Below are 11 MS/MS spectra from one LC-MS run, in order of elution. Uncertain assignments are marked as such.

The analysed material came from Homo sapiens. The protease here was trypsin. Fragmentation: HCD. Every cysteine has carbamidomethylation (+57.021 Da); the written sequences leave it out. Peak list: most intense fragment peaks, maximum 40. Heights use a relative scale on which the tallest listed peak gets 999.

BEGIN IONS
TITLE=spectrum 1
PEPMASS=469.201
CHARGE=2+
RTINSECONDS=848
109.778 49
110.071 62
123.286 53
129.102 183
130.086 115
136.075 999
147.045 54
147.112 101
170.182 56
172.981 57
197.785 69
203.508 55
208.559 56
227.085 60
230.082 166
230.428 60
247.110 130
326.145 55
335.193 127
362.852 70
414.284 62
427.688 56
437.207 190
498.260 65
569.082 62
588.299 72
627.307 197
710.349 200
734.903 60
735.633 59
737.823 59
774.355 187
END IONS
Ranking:
#1 YM[+15.9949]EYSTK (prob. 99%)
Mods: oxidation on M2
Chemical formula: C41H60N8O15S
Peak labels: 147.112: y1, 335.193: y3, 498.260: y4, 627.307: y5, 129.102: y1-H2O, 130.086: y1-NH3, 247.110: b2-CH4SO, 437.207: p-CH4SO^2, 136.075: imm. Y

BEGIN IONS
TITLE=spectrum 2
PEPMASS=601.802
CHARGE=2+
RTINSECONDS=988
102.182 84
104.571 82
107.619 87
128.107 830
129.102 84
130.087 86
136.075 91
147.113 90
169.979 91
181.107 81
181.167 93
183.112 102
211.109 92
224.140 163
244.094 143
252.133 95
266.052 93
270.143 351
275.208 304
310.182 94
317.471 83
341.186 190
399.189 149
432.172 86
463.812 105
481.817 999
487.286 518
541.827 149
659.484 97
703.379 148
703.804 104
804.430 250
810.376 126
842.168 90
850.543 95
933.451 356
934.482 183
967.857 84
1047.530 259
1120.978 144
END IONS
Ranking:
#1 [+42.0106]-LNETTDPDKK (prob. 99%)
Mods: acetylation on the N-terminus
Chemical formula: C50H83N13O21
Peak labels: 147.113: y1, 275.208: y2, 487.286: y4, 933.451: y8, 270.143: b2, 399.189: b3, 129.102: y1-H2O, 130.087: y1-NH3, 252.133: b2-H2O, 128.107: a1

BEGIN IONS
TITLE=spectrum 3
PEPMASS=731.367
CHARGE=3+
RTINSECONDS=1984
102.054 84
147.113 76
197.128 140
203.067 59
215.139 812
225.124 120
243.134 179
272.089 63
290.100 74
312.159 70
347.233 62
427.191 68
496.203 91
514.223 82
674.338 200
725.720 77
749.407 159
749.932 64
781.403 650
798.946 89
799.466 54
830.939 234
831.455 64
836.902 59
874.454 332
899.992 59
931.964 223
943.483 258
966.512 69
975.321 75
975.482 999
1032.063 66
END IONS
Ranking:
#1 ELSDSVTLSSSDRM[+15.9949]HALSLK (prob. 90%)
Mods: oxidation on M14
Chemical formula: C90H154N26O35S
Peak labels: 147.113: y1, 347.233: y3, 674.338: y12^2, 781.403: y14^2, 830.939: y15^2, 874.454: y16^2, 931.964: y17^2, 975.482: y18^2, 243.134: b2, 749.407: y14-CH4SO^2, 943.483: y18-CH4SO^2, 225.124: b2-H2O, 312.159: b3-H2O, 102.054: a1, 215.139: a2, 203.067: internal SD, 272.089: internal SDS-H2O, 290.100: internal SDS

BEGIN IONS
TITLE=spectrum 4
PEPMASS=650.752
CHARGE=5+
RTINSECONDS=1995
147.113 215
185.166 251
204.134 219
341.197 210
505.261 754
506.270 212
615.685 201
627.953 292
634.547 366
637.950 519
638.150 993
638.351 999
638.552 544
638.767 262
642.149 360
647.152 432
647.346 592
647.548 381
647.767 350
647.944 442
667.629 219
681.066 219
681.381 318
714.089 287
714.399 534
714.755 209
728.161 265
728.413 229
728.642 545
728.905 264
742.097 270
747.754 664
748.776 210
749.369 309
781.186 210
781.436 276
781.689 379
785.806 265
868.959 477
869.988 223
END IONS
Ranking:
#1 DAVRRPQADPALLTPRSPVVTIM[+15.9949]GHVDHGK (prob. 60%)
Peak labels: 147.113: y1, 204.134: y2, 341.197: y3, 749.369: y7, 505.261: b9^2, 747.754: b21^3, 637.950: p-CH4SO^5, 647.152: p-H2O^5, 647.346: p-NH3^5, 638.150: p-CH4SO^5 iso1, 638.351: p-CH4SO^5 iso2, 638.552: p-CH4SO^5 iso3, 647.548: p-NH3^5 iso1

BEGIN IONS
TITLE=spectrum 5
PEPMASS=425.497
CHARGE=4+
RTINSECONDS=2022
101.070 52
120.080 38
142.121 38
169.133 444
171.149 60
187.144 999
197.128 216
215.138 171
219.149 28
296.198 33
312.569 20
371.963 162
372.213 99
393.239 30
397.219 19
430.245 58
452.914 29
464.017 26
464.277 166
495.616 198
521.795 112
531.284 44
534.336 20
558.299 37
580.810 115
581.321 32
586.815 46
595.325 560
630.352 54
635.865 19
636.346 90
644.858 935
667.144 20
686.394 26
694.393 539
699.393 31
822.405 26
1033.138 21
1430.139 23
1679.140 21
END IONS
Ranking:
#1 TLPVVFDSPRNRGLK (prob. 90%)
Mods: none
Chemical formula: C76H127N23O21
Peak labels: 464.277: y8^2, 521.795: y9^2, 595.325: y10^2, 397.219: y10^3, 644.858: y11^2, 430.245: y11^3, 694.393: y12^2, 495.616: y13^3, 371.963: y13^4, 215.138: b2, 586.815: y10-NH3^2, 636.346: y11-NH3^2, 197.128: b2-H2O, 187.144: a2, 296.198: internal PVV, 120.080: imm. F, 372.213: y13^4 iso1

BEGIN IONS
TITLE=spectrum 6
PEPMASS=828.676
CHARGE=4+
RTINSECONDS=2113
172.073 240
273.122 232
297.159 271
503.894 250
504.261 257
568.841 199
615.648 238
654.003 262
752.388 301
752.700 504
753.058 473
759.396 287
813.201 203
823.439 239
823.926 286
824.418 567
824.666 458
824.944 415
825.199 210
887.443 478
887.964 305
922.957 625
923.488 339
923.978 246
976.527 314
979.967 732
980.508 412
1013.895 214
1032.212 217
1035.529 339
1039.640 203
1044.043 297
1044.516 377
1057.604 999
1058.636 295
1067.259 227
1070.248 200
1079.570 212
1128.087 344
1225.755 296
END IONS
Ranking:
#1 NGTILRLTTSPAQNAQQLHERIQSSSM[+15.9949]DAK (prob. 60%)
Peak labels: 887.443: y15^2, 922.957: y16^2, 615.648: y16^3, 979.967: y17^2, 172.073: b2, 273.122: b3, 1057.604: b10, 824.944: b16-H2O^2, 824.418: p-NH3^4, 297.159: internal PAQ, 824.666: p-NH3^4 iso1

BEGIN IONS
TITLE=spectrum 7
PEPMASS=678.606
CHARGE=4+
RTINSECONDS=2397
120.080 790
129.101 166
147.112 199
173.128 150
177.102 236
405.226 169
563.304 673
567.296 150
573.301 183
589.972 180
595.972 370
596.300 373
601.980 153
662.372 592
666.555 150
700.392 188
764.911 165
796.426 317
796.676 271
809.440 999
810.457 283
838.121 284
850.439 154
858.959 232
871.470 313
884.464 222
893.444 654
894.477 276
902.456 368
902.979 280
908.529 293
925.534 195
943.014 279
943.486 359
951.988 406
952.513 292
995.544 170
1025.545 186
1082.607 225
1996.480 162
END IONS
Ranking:
#1 VTGPRLVSN[+0.9840]HSLHETSSVFVDSLTK (prob. 90%)
Mods: deamidation on N9
Chemical formula: C118H191N33O40
Peak labels: 147.112: y1, 563.304: y5, 662.372: y6, 809.440: y7, 405.226: y7^2, 995.544: y9, 596.300: y16^3, 902.456: b17^2, 601.980: b17^3, 951.988: b18^2, 129.101: y1-H2O, 893.444: b17-H2O^2, 943.486: b18-NH3^2, 173.128: a2, 120.080: imm. F

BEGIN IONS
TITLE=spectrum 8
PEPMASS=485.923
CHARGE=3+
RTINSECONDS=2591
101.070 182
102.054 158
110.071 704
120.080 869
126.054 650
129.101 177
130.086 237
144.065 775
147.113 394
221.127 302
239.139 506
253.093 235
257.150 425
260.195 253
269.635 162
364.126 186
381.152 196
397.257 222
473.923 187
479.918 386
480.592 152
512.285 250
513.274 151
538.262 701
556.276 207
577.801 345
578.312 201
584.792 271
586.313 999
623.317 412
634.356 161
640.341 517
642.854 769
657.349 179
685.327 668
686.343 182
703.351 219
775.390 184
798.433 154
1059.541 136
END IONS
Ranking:
#1 [+42.0106]-ELDRFIQDHLK (prob. 99%)
Mods: acetylation on the N-terminus
Chemical formula: C65H102N18O20
Peak labels: 147.113: y1, 260.195: y2, 397.257: y3, 512.285: y4, 640.341: y5, 586.313: y9^2, 642.854: y10^2, 556.276: b4, 703.351: b5, 129.101: y1-H2O, 130.086: y1-NH3, 623.317: y5-NH3, 577.801: y9-NH3^2, 634.356: y10-NH3^2, 538.262: b4-H2O, 269.635: b4-H2O^2, 685.327: b5-H2O, 144.065: a1, 257.150: a2, 479.918: p-H2O^3, 253.093: internal DH, 381.152: internal QDH, 101.070: imm. Q, 102.054: imm. E, 110.071: imm. H, 120.080: imm. F

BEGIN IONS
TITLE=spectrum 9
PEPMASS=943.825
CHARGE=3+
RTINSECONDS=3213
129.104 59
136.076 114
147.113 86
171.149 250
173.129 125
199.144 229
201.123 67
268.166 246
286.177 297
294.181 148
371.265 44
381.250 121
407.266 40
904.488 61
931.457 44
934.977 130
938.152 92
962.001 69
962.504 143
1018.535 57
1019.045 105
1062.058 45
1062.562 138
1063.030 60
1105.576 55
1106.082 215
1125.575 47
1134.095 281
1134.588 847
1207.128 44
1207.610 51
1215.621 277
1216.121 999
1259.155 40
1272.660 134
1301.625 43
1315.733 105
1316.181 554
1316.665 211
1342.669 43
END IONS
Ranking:
#1 VVSIYGSSIDVELQ[+0.9840]QRAVEYNALFK (prob. 30%)
#2 VVSIYGSSIDVELQQRAVEYN[+0.9840]ALFK (prob. 30%)
#3 VVSIYGSSIDVELQQ[+0.9840]RAVEYNALFK (prob. 30%)
The doubt is over which residue is modified.
Peak labels under the best match: 147.113: y1, 294.181: y2, 407.266: y3, 962.504: y16^2, 1019.045: y17^2, 1062.562: y18^2, 1106.082: y19^2, 1134.588: y20^2, 1216.121: y21^2, 1272.660: y22^2, 1316.181: y23^2, 199.144: b2, 286.177: b3, 129.104: y1-H2O, 1125.575: y20-H2O^2, 1207.128: y21-H2O^2, 1207.610: y21-NH3^2, 268.166: b3-H2O, 381.250: b4-H2O, 171.149: a2, 938.152: p-NH3^3, 173.129: internal SI-CO, 201.123: internal SI, 136.076: imm. Y

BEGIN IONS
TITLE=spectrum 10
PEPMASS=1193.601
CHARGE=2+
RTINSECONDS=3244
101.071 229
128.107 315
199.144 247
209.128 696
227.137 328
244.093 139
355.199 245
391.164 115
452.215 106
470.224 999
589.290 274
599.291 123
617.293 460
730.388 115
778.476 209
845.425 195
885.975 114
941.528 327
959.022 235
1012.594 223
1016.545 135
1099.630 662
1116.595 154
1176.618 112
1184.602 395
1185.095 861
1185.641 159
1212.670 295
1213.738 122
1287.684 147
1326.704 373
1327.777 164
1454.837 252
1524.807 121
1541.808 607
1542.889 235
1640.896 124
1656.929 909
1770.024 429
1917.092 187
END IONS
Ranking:
#1 [+42.0106]-LAQDFLDSQNLSAYNTRLFK (prob. 90%)
Mods: acetylation on the N-terminus
Chemical formula: C107H164N28O34
Peak labels: 941.528: y7, 1212.670: y10, 1326.704: y11, 1541.808: y13, 227.137: b2, 355.199: b3, 470.224: b4, 617.293: b5, 730.388: b6, 1524.807: y13-NH3, 209.128: b2-H2O, 452.215: b4-H2O, 599.291: b5-H2O, 128.107: a1, 199.144: a2, 1184.602: p-H2O^2, 1185.095: p-NH3^2, 244.093: internal QD, 391.164: internal QDF, 101.071: imm. Q

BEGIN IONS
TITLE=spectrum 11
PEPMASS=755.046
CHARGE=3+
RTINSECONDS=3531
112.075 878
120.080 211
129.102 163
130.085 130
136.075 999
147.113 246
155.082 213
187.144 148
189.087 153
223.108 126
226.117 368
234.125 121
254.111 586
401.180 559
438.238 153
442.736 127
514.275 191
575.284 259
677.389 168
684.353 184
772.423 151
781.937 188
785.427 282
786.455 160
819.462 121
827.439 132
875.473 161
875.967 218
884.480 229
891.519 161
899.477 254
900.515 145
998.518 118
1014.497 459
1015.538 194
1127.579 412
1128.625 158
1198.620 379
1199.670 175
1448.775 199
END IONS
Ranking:
#1 [+42.0106]-PNFISTLSYAIDNPLHYQK (prob. 99%)
Mods: acetylation on the N-terminus
Chemical formula: C105H155N25O31
Peak labels: 147.113: y1, 438.238: y3, 575.284: y4, 785.427: y6, 899.477: y7, 1014.497: y8, 1127.579: y9, 1198.620: y10, 254.111: b2, 401.180: b3, 129.102: y1-H2O, 130.085: y1-NH3, 112.075: a1, 226.117: a2, 189.087: internal ST, 120.080: imm. F, 136.075: imm. Y